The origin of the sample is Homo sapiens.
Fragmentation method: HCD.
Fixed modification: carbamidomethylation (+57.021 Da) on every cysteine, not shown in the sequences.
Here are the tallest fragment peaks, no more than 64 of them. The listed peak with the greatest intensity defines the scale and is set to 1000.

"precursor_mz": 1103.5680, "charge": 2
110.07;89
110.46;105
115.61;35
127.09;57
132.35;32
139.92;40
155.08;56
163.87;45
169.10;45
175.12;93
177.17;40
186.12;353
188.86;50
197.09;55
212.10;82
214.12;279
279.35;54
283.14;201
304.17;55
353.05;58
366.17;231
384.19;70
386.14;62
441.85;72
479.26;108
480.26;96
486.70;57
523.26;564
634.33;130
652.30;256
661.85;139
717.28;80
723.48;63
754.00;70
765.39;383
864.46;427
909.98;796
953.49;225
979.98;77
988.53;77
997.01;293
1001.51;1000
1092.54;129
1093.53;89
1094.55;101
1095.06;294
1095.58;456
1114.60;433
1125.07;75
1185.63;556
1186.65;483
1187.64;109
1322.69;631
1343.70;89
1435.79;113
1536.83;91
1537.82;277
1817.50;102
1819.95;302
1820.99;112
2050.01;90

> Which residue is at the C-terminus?
The residue is arginine (R).

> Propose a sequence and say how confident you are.
NVSSPGGATIHALHVLESGGFR (99%)

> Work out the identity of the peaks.
y1 +R at 175.12; y5 at 523.26; y6 +E at 652.30; y7 +L at 765.39; y8 +V at 864.46; y9 +H at 1001.51; y10 +L at 1114.60; y11 +A at 1185.63; y12 +H at 1322.69; y12 2+ at 661.85; y13 +I at 1435.79; y14 +T at 1536.83; y18 2+ at 909.98; y19 2+ +S at 953.49; y20 2+ +S at 997.01; b2 +NV at 214.12; b12 at 1092.54; b2-NH3 at 197.09; b3-H2O at 283.14; b13-H2O at 1187.64; b16-NH3 at 1537.82; a2 at 186.12; precursor-H2O 2+ at 1094.55; precursor-NH3 2+ at 1095.06; internal PG-CO at 127.09; internal PG at 155.08; internal PGG at 212.10; internal PGGAT at 384.19; internal HVLE at 479.26; Imm-H at 110.07

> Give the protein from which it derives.
Pyrroline-5-carboxylate reductase 1, mitochondrial (PYCR1, P32322), residues 230 to 251.

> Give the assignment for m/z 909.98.
That's y18 2+ at m/z 909.98, in other words the last 18 residues (PGGATIHALHVLESGGFR), charge 2+.

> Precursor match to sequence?
By calculation the m/z is 1103.5718, which means an error of -3.5 ppm.

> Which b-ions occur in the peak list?
b2 and b12.